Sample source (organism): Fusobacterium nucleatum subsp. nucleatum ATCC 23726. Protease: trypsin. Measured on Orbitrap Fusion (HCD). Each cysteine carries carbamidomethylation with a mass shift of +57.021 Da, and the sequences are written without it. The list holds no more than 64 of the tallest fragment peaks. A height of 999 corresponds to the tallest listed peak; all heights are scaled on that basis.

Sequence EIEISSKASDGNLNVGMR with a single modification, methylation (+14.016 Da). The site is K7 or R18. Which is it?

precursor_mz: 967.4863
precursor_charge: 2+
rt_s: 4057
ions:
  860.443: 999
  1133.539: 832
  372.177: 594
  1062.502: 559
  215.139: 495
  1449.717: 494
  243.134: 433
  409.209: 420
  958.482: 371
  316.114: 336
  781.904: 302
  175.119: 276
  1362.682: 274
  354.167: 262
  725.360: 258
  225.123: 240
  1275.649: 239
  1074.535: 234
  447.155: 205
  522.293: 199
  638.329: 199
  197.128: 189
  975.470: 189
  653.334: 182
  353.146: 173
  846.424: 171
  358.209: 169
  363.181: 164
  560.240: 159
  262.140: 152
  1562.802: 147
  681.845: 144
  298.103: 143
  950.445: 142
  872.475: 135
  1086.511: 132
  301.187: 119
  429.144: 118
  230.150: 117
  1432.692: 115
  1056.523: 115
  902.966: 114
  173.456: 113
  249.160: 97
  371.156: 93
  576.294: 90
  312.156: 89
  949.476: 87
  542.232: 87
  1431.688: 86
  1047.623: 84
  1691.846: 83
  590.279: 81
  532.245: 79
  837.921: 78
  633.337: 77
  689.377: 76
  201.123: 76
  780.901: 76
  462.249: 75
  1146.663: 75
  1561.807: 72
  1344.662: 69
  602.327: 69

The modification is assigned to K7: EIEISSK(me)ASDGNLNVGMR. Supporting ion data: y8 at 860.443, y10 at 1062.502 and y11 at 1133.539. Fit: K7, not R18.

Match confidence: strong, 90%
Peak identities: {"175.119": "y1", "363.181": "y3", "462.249": "y4", "576.294": "y5", "689.377": "y6", "860.443": "y8", "975.470": "y9", "1062.502": "y10", "1133.539": "y11", "1275.649": "y12", "638.329": "y12^2+", "1362.682": "y13", "681.845": "y13^2+", "1449.717": "y14", "725.360": "y14^2+", "1562.802": "y15", "781.904": "y15^2+", "1691.846": "y16", "846.424": "y16^2+", "902.966": "y17^2+", "243.134": "b2", "372.177": "b3", "872.475": "b8", "1074.535": "b10", "1344.662": "y13-18", "1432.692": "y14-17", "225.123": "b2-18", "354.167": "b3-18", "1056.523": "b10-18", "215.139": "a2", "958.482": "p-18^2+", "201.123": "int. IS", "230.150": "int. SK(me)", "301.187": "int. SK(me)A"}